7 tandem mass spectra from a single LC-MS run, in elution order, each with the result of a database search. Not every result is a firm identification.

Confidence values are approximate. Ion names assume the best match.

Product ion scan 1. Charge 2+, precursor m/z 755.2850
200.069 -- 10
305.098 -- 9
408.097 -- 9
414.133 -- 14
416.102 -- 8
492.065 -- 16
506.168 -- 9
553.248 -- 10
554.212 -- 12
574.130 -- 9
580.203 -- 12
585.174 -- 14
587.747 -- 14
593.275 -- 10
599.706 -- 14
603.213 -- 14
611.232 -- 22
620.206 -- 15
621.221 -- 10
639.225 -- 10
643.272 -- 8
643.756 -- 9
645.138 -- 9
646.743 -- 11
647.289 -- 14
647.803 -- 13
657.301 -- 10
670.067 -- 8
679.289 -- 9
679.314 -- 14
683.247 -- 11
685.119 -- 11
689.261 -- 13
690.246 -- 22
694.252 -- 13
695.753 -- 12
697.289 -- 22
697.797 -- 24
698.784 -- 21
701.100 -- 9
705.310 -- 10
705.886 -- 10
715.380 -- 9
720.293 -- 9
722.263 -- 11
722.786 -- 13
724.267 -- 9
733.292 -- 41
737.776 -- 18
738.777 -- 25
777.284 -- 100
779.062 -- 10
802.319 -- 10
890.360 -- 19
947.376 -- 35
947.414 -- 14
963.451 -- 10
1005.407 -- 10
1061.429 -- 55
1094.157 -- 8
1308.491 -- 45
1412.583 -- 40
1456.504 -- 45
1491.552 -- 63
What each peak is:
* 506.168 = b5
* 603.213 = y5
* 611.232 = y12²⁺
* 620.206 = b7
* 689.261 = y14-H2O²⁺
* 690.246 = y6
* 733.292 = b8
* 777.284 = y7
* 802.319 = b9-H2O
* 890.360 = y8
* 947.376 = y9
* 963.451 = y11-H3PO4
* 1061.429 = y11
* 1308.491 = y13
Candidate sequences:
1) NSSC(cam)GGGISSSSSS(ph)R - outside chance, 35%
2) NSSC(cam)GGGISSSSS(ph)SR - outside chance, 35%
3) NSSC(cam)GGGISSSS(ph)SSR - outside chance, 15%
4) NSSC(cam)GGGISSS(ph)SSSR - outside chance, 10%
Protein's organism: Homo sapiens
Neutral mass: 1508.555 Da

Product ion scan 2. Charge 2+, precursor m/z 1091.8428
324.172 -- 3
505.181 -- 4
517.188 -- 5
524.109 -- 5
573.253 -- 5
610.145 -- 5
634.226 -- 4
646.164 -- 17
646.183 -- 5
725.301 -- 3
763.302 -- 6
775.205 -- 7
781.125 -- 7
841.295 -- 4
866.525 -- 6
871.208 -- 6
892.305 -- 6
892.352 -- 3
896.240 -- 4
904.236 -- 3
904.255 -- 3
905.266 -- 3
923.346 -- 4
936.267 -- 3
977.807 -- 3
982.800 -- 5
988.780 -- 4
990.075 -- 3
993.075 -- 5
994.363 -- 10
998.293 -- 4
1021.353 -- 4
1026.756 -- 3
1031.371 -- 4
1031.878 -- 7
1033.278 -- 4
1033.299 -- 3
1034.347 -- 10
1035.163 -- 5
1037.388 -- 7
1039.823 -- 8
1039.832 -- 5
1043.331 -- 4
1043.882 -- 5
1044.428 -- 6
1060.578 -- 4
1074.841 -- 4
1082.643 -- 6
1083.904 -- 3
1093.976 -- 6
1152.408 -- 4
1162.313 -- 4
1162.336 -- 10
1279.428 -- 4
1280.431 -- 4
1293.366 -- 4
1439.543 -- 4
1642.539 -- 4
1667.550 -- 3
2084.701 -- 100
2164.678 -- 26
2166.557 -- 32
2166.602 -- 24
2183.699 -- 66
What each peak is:
* 505.181 = b4
* 634.226 = b5
* 646.164 = y5
* 775.205 = y6
* 892.305 = b7
* 904.255 = y7
* 905.266 = y7 13C
* 1021.353 = b8
* 1033.278 = y8
* 1162.336 = y9
* 1279.428 = b10
* 1280.431 = b10 13C
* 1439.543 = b12-H3PO4
Candidate sequences:
1) S(ph)HVTEEEEEEEEEESDS(ph) - outside chance, 30%
2) SHVT(ph)EEEEEEEEEESDS(ph) - outside chance, 25%
3) S(ph)HVTEEEEEEEEEES(ph)DS - outside chance, 20%
4) SHVT(ph)EEEEEEEEEES(ph)DS - outside chance, 15%
Protein's organism: Homo sapiens
Neutral mass: 2181.671 Da

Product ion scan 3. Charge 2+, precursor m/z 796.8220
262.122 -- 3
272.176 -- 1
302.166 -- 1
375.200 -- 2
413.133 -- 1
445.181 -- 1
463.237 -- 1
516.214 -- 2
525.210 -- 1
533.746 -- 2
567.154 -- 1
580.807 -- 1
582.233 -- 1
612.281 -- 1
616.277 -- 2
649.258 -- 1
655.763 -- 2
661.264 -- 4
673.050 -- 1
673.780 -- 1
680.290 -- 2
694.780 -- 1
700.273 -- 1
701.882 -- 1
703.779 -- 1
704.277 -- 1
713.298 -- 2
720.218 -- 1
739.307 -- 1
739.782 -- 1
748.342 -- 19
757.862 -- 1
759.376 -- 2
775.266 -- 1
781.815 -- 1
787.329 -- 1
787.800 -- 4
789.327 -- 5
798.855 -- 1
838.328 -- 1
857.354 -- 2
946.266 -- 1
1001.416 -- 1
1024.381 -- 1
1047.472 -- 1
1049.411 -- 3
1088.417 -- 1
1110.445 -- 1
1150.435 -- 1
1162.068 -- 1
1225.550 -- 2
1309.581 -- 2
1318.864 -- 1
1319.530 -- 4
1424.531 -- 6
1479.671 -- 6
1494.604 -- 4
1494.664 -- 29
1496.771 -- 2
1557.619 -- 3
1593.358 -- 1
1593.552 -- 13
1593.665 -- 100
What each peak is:
* 649.258 = b7
* 694.780 = y16-H2O²⁺
* 703.779 = y16²⁺
* 704.277 = y16²⁺ 13C
* 713.298 = y7
* 759.376 = y9-H3PO4
* 787.800 = prec-H2O²⁺
* 857.354 = y9
* 1001.416 = y11
* 1024.381 = b12
* 1047.472 = y13-H3PO4
* 1088.417 = y12
* 1150.435 = b14-H3PO4
* 1319.530 = y15
Candidate sequences:
1) WSSSGSGSGSGSGS(ph)LGR - uncertain, 60%
2) WSSSGSGSGSGS(ph)GSLGR - outside chance, 25%
Protein's organism: Homo sapiens
Neutral mass: 1591.629 Da

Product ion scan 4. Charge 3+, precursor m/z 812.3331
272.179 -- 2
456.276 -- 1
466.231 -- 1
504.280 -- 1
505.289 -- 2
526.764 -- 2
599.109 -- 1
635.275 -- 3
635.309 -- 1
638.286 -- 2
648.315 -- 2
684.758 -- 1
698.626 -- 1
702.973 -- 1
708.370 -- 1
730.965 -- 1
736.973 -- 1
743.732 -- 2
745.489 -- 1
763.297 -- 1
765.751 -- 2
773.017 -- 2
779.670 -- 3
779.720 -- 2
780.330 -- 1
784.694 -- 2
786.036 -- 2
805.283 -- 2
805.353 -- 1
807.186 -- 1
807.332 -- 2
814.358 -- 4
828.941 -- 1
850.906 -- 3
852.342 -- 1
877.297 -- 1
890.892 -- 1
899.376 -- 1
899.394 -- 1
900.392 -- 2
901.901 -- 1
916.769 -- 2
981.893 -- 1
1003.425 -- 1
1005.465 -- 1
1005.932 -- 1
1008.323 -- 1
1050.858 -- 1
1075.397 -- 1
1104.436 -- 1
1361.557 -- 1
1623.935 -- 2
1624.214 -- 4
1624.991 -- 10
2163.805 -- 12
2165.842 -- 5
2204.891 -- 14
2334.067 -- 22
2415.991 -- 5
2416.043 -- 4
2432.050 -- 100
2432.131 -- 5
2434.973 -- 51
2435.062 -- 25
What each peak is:
* 730.965 = y18³⁺
* 779.670 = prec-H3PO4³⁺
* 2163.805 = b18
* 2434.973 = prec
Candidate sequences:
1) M(ox)PTQSEEEKLS(ph)PS(ph)PTTEDPR - outside chance, 20%
2) KQSQIQNQQGEDSGSDPEDT(ph)Y at M+1 - outside chance, 10%
3) M(ox)PTQSEEEKLS(ph)PSPTT(ph)EDPR - outside chance, 10%
4) M(ox)PTQSEEEKLS(ph)PSPT(ph)TEDPR - outside chance, 5%
Neutral mass: 2433.977 Da

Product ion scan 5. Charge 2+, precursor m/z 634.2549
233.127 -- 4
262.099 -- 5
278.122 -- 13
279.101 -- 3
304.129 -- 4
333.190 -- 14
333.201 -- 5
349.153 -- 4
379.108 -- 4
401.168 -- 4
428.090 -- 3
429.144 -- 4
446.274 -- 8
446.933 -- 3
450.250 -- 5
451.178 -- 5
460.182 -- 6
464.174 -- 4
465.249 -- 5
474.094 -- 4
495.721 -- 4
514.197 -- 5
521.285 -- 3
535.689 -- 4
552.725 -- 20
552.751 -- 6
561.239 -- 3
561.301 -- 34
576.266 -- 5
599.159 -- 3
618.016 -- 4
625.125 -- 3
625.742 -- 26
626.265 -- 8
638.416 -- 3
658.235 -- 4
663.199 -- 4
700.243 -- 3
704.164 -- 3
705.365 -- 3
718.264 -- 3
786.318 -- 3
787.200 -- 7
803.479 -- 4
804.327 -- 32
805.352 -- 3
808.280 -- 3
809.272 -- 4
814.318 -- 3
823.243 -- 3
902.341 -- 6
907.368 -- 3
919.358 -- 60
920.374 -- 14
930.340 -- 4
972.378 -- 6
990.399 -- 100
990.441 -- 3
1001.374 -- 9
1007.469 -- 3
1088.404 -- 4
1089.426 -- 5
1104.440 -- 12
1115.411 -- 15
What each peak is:
* 333.190 = y3
* 349.153 = b3
* 446.274 = y4
* 451.178 = y7-H2O²⁺
* 460.182 = y7²⁺
* 464.174 = b4
* 474.094 = internal DY(ph)D
* 552.725 = y9²⁺
* 561.301 = y5
* 625.742 = prec-NH3²⁺
* 786.318 = y6-H2O
* 804.327 = y6
* 902.341 = y7-NH3
* 919.358 = y7
* 972.378 = y8-H2O
* 990.399 = y8
* 1104.440 = y9
Candidate sequences:
1) YNADY(ph)DLSAR - secure, 99%
Precursor mass error: +2.7 ppm
Explained intensity: 61%
Bonds covered: 7 of 9
Protein's organism: Homo sapiens
Neutral mass: 1266.495 Da

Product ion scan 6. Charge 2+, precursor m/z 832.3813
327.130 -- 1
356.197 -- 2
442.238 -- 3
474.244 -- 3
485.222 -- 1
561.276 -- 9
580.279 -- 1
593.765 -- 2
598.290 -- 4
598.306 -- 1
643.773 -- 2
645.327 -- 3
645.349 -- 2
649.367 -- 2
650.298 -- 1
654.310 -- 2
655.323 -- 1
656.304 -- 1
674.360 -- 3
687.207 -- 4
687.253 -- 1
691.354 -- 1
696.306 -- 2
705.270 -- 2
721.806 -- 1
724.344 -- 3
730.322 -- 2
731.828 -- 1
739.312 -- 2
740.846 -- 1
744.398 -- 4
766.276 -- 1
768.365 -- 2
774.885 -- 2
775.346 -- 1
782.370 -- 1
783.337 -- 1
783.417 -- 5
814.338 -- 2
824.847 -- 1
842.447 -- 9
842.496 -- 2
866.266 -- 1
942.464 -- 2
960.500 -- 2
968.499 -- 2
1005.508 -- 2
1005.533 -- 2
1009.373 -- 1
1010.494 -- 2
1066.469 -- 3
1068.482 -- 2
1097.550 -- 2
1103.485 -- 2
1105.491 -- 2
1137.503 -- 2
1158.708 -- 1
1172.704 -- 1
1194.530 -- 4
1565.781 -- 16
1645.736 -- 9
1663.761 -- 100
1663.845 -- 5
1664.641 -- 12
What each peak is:
* 474.244 = y5
* 561.276 = y6
* 580.279 = b9-H2O
* 598.290 = b9
* 654.310 = y14²⁺
* 655.323 = b10
* 674.360 = y7
* 724.344 = b11-H3PO4
* 768.365 = y18²⁺
* 842.447 = y9
* 968.499 = y11-H3PO4
* 1005.508 = b14-H3PO4
* 1066.469 = y11
* 1103.485 = b14
* 1137.503 = y12
* 1194.530 = y13
* 1663.761 = prec
Candidate sequences:
1) AGGGGGLGAGS(ph)PALSGGQGR - secure, 99%
Precursor mass error: +0.3 ppm
Explained intensity: 55%
Bonds covered: 10 of 19
Protein's organism: Homo sapiens
Neutral mass: 1662.748 Da

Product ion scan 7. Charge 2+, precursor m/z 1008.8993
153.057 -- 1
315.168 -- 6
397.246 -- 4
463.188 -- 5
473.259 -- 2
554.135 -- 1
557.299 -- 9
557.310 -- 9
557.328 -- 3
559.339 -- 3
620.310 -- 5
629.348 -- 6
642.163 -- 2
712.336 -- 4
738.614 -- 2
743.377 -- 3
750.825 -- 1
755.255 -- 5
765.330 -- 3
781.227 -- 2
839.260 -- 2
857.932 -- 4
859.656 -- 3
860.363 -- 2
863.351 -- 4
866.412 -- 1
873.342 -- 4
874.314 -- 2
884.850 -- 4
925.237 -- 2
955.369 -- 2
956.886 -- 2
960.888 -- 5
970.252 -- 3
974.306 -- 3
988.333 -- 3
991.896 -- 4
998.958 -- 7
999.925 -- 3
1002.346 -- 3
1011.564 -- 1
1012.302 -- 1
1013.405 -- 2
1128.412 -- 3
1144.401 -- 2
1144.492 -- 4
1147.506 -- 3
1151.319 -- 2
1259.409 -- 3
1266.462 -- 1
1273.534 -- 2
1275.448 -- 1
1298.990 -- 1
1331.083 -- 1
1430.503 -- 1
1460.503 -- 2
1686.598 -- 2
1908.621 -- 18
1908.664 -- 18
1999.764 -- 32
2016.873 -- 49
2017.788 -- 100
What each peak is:
* 315.168 = y3-NH3
* 557.299 = y5
* 743.377 = y7
* 863.351 = y15-H2O²⁺
* 988.333 = b7
* 1144.492 = y11
* 1273.534 = y12
* 1460.503 = b12
Candidate sequences:
1) WSNIY(ph)EDNGDDAPQNAK - favoured, 70%
2) WS(ph)NIYEDNGDDAPQNAK - outside chance, 20%
Protein's organism: Homo sapiens
Neutral mass: 2015.784 Da

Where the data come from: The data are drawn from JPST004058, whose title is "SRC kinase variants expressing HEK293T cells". The specimen is from Homo sapiens. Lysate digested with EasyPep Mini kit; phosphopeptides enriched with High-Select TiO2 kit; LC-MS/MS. Sample conditions: strain: HEK293T; material: cell lysate; extract: TiO2 phosphopeptide enrichment. The peptides result from digestion with trypsin.